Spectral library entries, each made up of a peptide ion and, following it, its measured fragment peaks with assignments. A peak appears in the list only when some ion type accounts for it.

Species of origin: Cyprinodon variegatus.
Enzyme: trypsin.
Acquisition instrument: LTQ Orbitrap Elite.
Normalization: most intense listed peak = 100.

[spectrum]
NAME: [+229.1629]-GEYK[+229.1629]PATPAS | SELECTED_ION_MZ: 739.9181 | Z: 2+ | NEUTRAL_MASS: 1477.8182
Ion m/z	Relative intensity [%]	Ion
230.17	100	whole tag
1076.65	78	a_6+
936.55	78	b_4+
1104.64	74	b_6+
908.57	51	a_4+
1205.69	40	b_7+
416.23	36	b_2+
274.14	32	y_3+
579.30	29	b_3+
1478.83	21	p+
1187.68	17	b_7-H2O+
551.30	17	a_3+
388.24	15	a_2+
287.19	6	b_1+
919.52	6	b_4-NH3+
517.31	6	b_5++
256.13	4	y_3-H2O+
375.19	4	y_4+
Estimated probability: 0.99

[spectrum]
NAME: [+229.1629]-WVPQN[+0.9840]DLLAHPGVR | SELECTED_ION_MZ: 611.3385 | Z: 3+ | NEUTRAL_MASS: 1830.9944
Ion m/z	Relative intensity [%]	Ion
515.32	100	b_2+
428.26	64	y_4+
416.25	64	b_1+
970.48	38	b_6+
636.36	30	y_6+
230.17	30	whole tag
110.07	29	immonium H
411.23	23	y_4-NH3+
456.17	18	int. PQN[+0.9840]D
749.44	16	y_7+
175.12	16	y_1+
487.32	15	a_2+
565.32	13	y_5+
388.25	11	a_1+
341.15	9	int. PQN[+0.9840]
209.10	8	int. AH
226.12	8	int. PQ
1083.57	8	b_7+
862.52	7	y_8+
155.08	7	int. PG
1092.57	6	y_10+
235.12	6	int. HP
322.19	5	int. LAH
254.15	5	int. PGV
283.16	4	y_5++
181.11	4	int. AH-CO
257.16	4	y_2-NH3+
158.09	4	y_1-NH3+
855.45	4	b_5+
331.21	3	y_3+
314.18	3	y_3-NH3+
569.26	3	int. PQN[+0.9840]DL
548.29	3	y_5-NH3+
740.43	3	b_4+
953.46	3	b_6-NH3+
Estimated probability: 0.99

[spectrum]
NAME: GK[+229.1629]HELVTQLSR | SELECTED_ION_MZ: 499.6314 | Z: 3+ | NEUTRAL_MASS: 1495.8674
Ion m/z	Relative intensity [%]	Ion
415.29	100	b_2+
110.07	86	immonium H
552.34	79	b_3+
230.17	62	whole tag
681.39	46	b_4+
524.35	32	a_3+
604.34	31	y_5+
816.49	31	y_7+
703.41	28	y_6+
945.54	18	y_8+
653.39	18	a_4+
230.11	16	int. TQ
175.12	15	y_1+
464.27	10	y_8-H2O++
794.47	10	b_5+
503.29	7	y_4+
387.29	7	a_2+
245.12	7	y_2-NH3+
267.11	6	int. HE
102.06	6	immonium E
213.16	6	int. LV
243.13	6	int. EL
215.14	5	int. EL-CO
239.11	5	int. HE-CO
375.24	5	y_3+
262.15	5	y_2+
158.09	5	y_1-NH3+
927.52	4	y_8-H2O+
358.21	4	y_3-NH3+
766.48	4	a_5+
Estimated probability: 0.99